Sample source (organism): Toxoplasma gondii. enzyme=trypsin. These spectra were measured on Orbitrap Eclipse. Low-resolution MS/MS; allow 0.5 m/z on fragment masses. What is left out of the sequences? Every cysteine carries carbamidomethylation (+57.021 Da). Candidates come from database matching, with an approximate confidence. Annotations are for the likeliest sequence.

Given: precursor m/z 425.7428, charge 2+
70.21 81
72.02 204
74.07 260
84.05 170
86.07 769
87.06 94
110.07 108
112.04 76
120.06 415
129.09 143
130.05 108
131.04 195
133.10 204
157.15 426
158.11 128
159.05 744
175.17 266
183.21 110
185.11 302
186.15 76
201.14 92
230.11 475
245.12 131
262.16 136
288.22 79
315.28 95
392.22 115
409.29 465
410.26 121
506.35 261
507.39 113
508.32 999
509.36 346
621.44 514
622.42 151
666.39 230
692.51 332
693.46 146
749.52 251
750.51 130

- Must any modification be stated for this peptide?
  No, none to report.

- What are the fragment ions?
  [(175.17, "y1"), (262.16, "y2"), (409.29, "y3"), (508.32, "y4"), (621.44, "y5"), (692.51, "y6"), (749.52, "y7"), (159.05, "b2"), (230.11, "b3"), (157.15, "y1-18"), (245.12, "y2-17"), (392.22, "y3-17"), (74.07, "a1"), (131.04, "a2"), (315.28, "a4"), (72.02, "imm. V"), (86.07, "imm. L/I"), (120.06, "imm. F"), (410.26, "y3 isotope"), (509.36, "y4 isotope"), (622.42, "y5 isotope"), (693.46, "y6 isotope"), (750.51, "y7 isotope")]

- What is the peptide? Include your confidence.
  TGAIVFSR
P(correct): 99%

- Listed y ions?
  y1, y2, y3, y4, y5, y6 and y7.